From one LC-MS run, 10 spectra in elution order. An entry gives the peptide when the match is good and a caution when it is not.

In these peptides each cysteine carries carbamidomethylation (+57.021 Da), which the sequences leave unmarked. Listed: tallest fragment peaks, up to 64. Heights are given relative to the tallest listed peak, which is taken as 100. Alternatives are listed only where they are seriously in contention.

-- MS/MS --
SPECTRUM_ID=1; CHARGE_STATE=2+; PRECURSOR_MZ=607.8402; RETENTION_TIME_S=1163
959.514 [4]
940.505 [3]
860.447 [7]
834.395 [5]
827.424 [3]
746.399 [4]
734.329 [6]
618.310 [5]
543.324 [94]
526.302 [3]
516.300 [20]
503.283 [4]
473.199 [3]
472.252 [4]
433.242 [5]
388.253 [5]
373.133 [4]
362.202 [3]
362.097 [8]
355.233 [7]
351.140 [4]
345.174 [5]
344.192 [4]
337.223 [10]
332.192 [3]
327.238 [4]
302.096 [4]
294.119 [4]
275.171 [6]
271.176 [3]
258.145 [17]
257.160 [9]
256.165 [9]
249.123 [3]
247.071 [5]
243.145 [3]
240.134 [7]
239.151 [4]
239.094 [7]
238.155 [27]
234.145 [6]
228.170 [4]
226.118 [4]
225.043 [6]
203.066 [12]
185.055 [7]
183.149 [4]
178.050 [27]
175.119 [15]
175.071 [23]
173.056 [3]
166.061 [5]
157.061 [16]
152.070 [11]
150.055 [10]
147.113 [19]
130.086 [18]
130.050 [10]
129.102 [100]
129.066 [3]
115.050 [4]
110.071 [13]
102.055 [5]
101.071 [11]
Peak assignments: 147.113 is y1 | 275.171 is y2 | 388.253 is y3 | 503.283 is y4 | 618.310 is y5 | 746.399 is y6 | 860.447 is y7 | 959.514 is y8 | 256.165 is b2 | 355.233 is b3 | 827.424 is b7 | 940.505 is b8 | 129.102 is y1-H2O | 130.086 is y1-NH3 | 257.160 is y2-H2O | 258.145 is y2-NH3 | 238.155 is b2-H2O | 337.223 is b3-H2O | 228.170 is a2 | 327.238 is a3 | 473.199 is int(NKDD) | 101.071 is Q immonium
Best hit: (+27.99)-VKVNKDDIQK [high, 85%] / something unlisted [very low, 15%]
Mass error: -0.7 ppm
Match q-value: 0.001
Protein match: Myosin-9 (Myh9, Q8VDD5)

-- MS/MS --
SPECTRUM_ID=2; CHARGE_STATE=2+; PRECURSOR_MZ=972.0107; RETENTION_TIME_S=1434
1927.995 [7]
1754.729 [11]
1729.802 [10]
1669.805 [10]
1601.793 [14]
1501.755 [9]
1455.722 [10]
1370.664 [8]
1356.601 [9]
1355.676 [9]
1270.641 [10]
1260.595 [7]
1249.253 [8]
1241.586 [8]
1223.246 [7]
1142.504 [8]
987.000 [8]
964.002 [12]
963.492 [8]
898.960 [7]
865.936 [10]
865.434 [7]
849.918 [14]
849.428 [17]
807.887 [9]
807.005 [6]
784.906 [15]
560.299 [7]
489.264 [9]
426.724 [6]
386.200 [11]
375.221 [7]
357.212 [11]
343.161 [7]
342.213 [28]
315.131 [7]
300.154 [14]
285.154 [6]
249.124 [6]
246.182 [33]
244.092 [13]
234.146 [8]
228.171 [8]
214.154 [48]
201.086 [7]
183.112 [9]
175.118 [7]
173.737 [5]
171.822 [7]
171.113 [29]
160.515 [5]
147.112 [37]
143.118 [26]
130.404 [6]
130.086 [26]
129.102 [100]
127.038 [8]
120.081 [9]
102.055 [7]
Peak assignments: 147.112 is y1 | 246.182 is y2 | 375.221 is y3 | 489.264 is y4 | 560.299 is y5 | 1601.793 is y14 | 865.434 is y15 2+ | 214.154 is b2 | 342.213 is b3 | 1270.641 is b11 | 784.906 is b14 2+ | 849.428 is b15 2+ | 898.960 is b16 2+ | 129.102 is y1-H2O | 130.086 is y1-NH3 | 228.171 is y2-H2O | 357.212 is y3-H2O | 1370.664 is y12-NH3 | 963.492 is precursor-NH3 2+ | 300.154 is int(GEL) | 315.131 is int(ANE) | 343.161 is int(NEV) | 102.055 is E immonium | 865.936 is y15 2+ M+1 | 964.002 is precursor-NH3 2+ M+1
Best hit: AK(+14.02)QTLENERGELANEVK [high, 90%]
Mass error: -2.6 ppm
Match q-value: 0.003
Protein match: Myosin-9 (Myh9, Q8VDD5)

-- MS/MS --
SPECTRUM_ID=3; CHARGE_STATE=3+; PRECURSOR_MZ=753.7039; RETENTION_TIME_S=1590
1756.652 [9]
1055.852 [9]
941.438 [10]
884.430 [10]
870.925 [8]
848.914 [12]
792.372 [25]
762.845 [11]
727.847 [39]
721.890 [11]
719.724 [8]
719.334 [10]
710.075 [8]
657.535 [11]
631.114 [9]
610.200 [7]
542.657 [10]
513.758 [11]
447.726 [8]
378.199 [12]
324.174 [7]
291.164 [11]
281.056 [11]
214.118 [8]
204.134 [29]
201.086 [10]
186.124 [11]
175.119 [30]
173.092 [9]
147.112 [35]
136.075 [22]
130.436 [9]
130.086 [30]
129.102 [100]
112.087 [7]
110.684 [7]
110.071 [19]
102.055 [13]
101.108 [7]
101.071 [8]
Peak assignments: 147.112 is y1 | 204.134 is y2 | 291.164 is y3 | 378.199 is y4 | 513.758 is b8 2+ | 727.847 is b12 2+ | 792.372 is b13 2+ | 848.914 is b14 2+ | 884.430 is b15 2+ | 941.438 is b16 2+ | 129.102 is y1-H2O | 130.086 is y1-NH3 | 186.124 is y2-H2O | 719.334 is b12-NH3 2+ | 101.071 is Q immonium | 101.108 is K immonium | 102.055 is E immonium | 112.087 is R-NH3 immonium
Best hit: RQAQQERD(+14.02)ELADEIANSSGK [very low, 10%] / RQAQQE(+14.02)RDELADEIANSSGK [very low, 10%] / RQAQQER(+14.02)DELADEIANSSGK [very low, 10%] / R(+14.02)QAQQERDELADEIANSSGK [very low, 10%] / something unlisted [low, 60%]
Too few site-determining ions to place the modification firmly.

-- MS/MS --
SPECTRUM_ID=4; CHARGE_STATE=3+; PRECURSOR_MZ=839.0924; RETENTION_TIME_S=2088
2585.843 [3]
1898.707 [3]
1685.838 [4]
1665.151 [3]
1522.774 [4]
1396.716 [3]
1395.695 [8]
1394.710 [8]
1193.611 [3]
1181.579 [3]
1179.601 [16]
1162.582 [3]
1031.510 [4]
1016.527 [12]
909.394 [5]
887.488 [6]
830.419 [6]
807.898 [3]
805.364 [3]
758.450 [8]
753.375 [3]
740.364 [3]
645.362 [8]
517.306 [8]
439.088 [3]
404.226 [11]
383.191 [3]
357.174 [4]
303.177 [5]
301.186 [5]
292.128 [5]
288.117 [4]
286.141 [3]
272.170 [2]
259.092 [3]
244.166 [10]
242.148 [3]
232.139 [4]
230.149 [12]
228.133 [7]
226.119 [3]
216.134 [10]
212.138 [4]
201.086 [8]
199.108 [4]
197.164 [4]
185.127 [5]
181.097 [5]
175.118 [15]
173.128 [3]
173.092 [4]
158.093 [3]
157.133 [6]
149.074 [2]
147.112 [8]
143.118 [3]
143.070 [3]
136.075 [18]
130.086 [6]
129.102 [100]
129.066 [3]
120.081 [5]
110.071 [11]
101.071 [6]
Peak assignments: 175.118 is y1 | 232.139 is y2 | 303.177 is y3 | 404.226 is y4 | 517.306 is y5 | 645.362 is y6 | 758.450 is y7 | 887.488 is y8 | 1016.527 is y9 | 1179.601 is y10 | 1394.710 is y12 | 1522.774 is y13 | 1685.838 is y14 | 230.149 is b2 | 301.186 is b3 | 830.419 is b8 | 158.093 is y1-NH3 | 1162.582 is y10-NH3 | 753.375 is y13-NH3 2+ | 212.138 is b2-H2O | 288.117 is int(AES) | 101.071 is Q immonium | 136.075 is Y immonium
Best hit: SK(+14.02)AEAESLYQSKYEELQITAGR [moderate, 80%] / something unlisted [very low, 20%]

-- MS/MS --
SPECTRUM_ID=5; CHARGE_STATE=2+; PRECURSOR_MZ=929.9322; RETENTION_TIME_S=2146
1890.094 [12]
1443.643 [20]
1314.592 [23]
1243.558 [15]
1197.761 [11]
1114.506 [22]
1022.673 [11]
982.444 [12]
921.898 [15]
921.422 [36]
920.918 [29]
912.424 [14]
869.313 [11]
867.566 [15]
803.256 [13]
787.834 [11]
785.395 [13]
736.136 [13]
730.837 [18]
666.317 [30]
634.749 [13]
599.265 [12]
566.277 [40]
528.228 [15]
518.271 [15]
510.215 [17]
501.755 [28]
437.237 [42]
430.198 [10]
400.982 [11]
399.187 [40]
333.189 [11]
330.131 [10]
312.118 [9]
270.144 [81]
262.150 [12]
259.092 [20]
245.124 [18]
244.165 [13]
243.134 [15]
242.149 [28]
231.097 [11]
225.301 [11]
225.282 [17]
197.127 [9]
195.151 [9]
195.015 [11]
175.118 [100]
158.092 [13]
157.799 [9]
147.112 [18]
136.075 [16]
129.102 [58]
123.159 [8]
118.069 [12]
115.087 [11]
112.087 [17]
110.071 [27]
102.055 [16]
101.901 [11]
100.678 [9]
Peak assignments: 175.118 is y1 | 262.150 is y2 | 333.189 is y3 | 518.271 is y5 | 437.237 is y8 2+ | 501.755 is y9 2+ | 566.277 is y10 2+ | 666.317 is y12 2+ | 730.837 is y13 2+ | 270.144 is b2 | 399.187 is b3 | 528.228 is b4 | 599.265 is b5 | 158.092 is y1-NH3 | 245.124 is y2-NH3 | 785.395 is y7-NH3 | 1243.558 is y11-NH3 | 1314.592 is y12-NH3 | 1443.643 is y13-NH3 | 510.215 is b4-H2O | 242.149 is a2 | 920.918 is precursor-H2O 2+ | 921.422 is precursor-NH3 2+ | 231.097 is int(EE-CO) | 243.134 is int(LE) | 259.092 is int(EE) | 312.118 is int(EEA-H2O) | 330.131 is int(EEA) | 102.055 is E immonium | 112.087 is R-NH3 immonium
Best hit: (+27.99)-QLEEAEEEAQRANASR [high, 90%]
Mass error: +2.4 ppm
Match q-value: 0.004
Protein match: Myosin-9 (Myh9, Q8VDD5)

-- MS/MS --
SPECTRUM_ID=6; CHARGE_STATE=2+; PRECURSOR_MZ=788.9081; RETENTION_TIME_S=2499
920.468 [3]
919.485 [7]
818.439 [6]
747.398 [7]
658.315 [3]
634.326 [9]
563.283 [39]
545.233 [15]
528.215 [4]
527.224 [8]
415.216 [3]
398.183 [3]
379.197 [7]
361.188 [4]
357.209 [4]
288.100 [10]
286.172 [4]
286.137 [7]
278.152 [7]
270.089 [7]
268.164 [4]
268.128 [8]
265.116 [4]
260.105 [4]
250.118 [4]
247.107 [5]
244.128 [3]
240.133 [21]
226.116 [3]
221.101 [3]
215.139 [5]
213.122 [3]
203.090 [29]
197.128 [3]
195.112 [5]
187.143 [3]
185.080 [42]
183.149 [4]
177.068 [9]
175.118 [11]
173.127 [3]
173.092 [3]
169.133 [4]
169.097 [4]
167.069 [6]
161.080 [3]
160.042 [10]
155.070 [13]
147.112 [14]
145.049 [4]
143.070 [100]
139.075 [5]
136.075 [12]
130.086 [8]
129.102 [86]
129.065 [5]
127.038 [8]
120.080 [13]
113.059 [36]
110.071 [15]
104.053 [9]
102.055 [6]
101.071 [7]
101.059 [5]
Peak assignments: 147.112 is y1 | 278.152 is y2 | 379.197 is y3 | 563.283 is y5 | 634.326 is y6 | 747.398 is y7 | 818.439 is y8 | 919.485 is y9 | 160.042 is b1 | 288.100 is b2 | 545.233 is b4 | 658.315 is b5 | 129.102 is y1-H2O | 130.086 is y1-NH3 | 361.188 is y3-H2O | 270.089 is b2-H2O | 398.183 is b3-H2O | 527.224 is b4-H2O | 528.215 is b4-NH3 | 260.105 is a2 | 268.128 is int(PST-H2O) | 268.164 is int(ITA-H2O) | 286.137 is int(PST) | 286.172 is int(ITA) | 357.209 is int(TALA) | 415.216 is int(EITA) | 101.071 is Q immonium | 102.055 is E immonium | 104.053 is M immonium
Best hit: (+27.99)-MQKEITALAPSTMK [moderate, 75%] / something unlisted [very low, 25%]

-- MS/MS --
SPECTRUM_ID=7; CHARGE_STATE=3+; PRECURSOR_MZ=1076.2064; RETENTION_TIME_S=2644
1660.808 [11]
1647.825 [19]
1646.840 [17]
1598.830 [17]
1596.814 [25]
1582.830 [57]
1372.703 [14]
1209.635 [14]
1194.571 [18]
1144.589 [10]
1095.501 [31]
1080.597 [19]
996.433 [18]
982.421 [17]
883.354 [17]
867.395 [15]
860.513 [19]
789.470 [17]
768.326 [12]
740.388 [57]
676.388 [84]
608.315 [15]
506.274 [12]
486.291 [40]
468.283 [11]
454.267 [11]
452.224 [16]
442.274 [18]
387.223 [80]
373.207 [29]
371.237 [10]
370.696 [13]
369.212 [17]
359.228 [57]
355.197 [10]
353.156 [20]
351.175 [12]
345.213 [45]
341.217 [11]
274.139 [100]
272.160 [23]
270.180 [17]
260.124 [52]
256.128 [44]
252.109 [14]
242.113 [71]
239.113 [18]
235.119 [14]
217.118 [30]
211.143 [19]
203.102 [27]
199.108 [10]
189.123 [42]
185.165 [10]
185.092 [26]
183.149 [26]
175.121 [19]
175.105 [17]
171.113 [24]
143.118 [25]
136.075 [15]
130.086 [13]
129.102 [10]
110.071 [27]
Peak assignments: -
Best hit: no reliable match

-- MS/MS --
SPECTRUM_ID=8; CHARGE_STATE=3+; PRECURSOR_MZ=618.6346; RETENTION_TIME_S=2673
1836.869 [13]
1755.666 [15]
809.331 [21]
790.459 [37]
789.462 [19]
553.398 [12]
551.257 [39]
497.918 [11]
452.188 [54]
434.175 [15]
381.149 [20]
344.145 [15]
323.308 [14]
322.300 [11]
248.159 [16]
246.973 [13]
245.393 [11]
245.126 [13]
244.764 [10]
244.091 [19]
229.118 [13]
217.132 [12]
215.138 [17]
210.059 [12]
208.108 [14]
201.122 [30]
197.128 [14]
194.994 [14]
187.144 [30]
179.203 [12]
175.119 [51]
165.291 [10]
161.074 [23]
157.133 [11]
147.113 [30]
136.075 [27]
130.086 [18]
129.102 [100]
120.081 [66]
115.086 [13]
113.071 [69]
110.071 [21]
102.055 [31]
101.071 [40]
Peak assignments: 147.113 is y1 | 248.159 is y2 | 381.149 is b3 | 452.188 is b4 | 551.257 is b5 | 809.331 is b7 | 129.102 is y1-H2O | 130.086 is y1-NH3 | 434.175 is b4-H2O | 101.071 is Q immonium | 102.055 is E immonium | 110.071 is H immonium
Best hit: (+27.99)-HSQAVEELADQLEQTK [low, 40%] / something unlisted [low, 60%]

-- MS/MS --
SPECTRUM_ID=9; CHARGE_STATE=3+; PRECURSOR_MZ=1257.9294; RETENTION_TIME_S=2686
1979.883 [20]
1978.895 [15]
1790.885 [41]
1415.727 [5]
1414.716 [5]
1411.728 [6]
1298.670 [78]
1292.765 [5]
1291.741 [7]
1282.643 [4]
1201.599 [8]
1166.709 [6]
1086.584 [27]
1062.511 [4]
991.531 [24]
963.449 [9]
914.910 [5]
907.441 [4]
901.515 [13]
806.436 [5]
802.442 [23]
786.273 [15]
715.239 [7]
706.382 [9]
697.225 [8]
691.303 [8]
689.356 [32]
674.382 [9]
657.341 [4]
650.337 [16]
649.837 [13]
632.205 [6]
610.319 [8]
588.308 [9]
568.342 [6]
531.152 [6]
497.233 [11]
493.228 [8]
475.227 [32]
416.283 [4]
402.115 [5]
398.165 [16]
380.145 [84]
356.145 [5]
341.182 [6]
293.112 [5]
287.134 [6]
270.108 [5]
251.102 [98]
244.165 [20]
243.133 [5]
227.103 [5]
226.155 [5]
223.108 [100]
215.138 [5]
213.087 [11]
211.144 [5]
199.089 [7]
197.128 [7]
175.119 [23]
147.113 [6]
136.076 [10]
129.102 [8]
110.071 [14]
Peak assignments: 175.119 is y1 | 475.227 is y4 | 588.308 is y5 | 689.356 is y6 | 802.442 is y7 | 901.515 is y8 | 1086.584 is y10 | 1201.599 is y11 | 1298.670 is y12 | 649.837 is y12 2+ | 1411.728 is y13 | 706.382 is y13 2+ | 1790.885 is y16 | 287.134 is y2-NH3 | 270.108 is int(PDG) | 380.145 is int(SYE) | 398.165 is int(PDGQ) | 493.228 is int(SYEL) | 497.233 is int(PDGQV) | 610.319 is int(PDGQVI) | 136.076 is Y immonium | 650.337 is y12 2+ M+1
Best hit: LDFEQEM(+15.99)VTAAASSSLERSYELPDGQVITIGNER [high, 90%]
Mass error: -7.5 ppm
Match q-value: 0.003
Protein match: Beta-actin-like protein 2 (Actbl2, Q8BFZ3)
Peptide ends: one end was not made by the enzyme

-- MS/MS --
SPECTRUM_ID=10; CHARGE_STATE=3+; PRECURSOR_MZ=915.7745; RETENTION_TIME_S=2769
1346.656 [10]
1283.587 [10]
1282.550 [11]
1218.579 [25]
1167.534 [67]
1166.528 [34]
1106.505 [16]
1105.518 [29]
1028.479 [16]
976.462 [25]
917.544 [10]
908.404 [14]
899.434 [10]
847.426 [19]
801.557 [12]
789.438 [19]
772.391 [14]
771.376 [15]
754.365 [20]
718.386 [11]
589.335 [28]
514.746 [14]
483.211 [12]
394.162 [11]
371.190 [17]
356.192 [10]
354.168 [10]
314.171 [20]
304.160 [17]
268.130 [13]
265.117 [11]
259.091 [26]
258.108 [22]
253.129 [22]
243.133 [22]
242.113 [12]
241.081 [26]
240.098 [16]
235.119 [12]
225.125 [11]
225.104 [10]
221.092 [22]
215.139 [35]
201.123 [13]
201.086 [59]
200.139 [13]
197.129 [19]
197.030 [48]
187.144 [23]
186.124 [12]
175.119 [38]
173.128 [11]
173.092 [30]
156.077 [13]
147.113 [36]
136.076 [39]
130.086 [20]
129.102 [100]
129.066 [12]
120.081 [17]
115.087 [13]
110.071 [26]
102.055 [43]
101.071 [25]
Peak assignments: -
Best hit: unknown

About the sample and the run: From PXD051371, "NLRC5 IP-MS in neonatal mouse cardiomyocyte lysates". Source species: Mus musculus. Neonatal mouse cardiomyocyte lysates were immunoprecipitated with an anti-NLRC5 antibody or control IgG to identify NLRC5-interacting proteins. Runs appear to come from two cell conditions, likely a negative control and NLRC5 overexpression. Protein digestion was performed with trypsin. The instrument in this experiment was Q Exactive HF; ions were fragmented by HCD.